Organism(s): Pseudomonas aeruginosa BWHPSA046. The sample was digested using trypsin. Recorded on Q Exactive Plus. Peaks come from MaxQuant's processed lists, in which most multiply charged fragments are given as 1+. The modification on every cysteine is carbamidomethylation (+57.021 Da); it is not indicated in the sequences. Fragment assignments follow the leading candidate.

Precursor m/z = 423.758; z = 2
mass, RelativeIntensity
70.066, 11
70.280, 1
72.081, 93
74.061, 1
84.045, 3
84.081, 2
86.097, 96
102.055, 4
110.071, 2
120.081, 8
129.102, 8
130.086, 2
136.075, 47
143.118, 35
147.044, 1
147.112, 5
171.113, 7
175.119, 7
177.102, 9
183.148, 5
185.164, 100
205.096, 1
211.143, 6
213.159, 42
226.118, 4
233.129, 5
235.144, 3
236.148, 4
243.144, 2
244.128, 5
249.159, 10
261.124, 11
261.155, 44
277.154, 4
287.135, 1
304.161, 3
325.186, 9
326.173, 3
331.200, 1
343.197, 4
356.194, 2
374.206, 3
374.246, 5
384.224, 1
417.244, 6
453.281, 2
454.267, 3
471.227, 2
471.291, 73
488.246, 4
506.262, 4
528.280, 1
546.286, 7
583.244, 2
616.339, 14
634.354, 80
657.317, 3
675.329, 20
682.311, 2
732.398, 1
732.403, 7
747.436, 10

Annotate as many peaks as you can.
147.112: y1 +K
261.155: y2 +N
471.291: y4 +PI
236.148: y4++
634.354: y5 +Y
747.436: y6 +L
213.159: b2 +VL
129.102: y1-H2O
130.086: y1-NH3
243.144: y2-H2O
244.128: y2-NH3
453.281: y4-H2O
454.267: y4-NH3
185.164: a2
183.148: internal PI-CO
211.143: internal PI
233.129: internal YP-CO
249.159: internal LY-CO
261.124: internal YP
277.154: internal LY
325.186: internal PIN
374.206: internal LYP
488.246: internal YPIN
70.066: imm P
72.081: imm V
84.081: imm K-NH3
86.097: imm L/I
136.075: imm Y

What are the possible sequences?
VLYPINK (confident)

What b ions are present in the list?
b2.

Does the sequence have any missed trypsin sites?
None present.

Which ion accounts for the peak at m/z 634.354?
The peak at m/z 634.354 is assigned to y5, which represents the last 5 residues (YPINK), charge 1+.